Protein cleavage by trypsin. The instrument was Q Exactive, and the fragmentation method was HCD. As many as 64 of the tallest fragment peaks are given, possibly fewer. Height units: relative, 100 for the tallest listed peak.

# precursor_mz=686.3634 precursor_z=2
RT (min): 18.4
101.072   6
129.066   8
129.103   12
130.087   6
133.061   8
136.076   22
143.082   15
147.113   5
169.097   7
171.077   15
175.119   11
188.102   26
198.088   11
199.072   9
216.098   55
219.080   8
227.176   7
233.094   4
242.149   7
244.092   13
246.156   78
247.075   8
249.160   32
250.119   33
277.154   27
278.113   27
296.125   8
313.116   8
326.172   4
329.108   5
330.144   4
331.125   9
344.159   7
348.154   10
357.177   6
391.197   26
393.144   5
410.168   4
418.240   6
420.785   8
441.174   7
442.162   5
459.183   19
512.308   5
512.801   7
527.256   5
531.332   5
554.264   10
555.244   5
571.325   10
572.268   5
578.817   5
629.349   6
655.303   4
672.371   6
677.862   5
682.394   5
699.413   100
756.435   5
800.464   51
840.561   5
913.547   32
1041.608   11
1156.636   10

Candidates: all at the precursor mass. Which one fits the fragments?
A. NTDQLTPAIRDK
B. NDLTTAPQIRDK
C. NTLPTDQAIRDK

The answer is A, NTDQLTPAIRDK. Matches (b and y ions) = 14 for A, 5 for B and 7 for C.

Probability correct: 99%
Annotation:
101.072  Imm-Q
129.103  y1-H2O
130.087  y1-NH3
147.113  y1
169.097  int(PA)
188.102  a2
198.088  b2-H2O
199.072  b2-NH3
216.098  b2
242.149  int(QL)
244.092  int(DQ)
313.116  b3-H2O
331.125  b3
357.177  int(DQL)
418.240  y3
441.174  b4-H2O
442.162  b4-NH3
459.183  b4
512.308  y9-H2O++
531.332  y4
554.264  b5-H2O
555.244  b5-NH3
572.268  b5
578.817  y10++
629.349  y11++
655.303  b6-H2O
682.394  y6-NH3
699.413  y6
800.464  y7
913.547  y8
1041.608  y9
1156.636  y10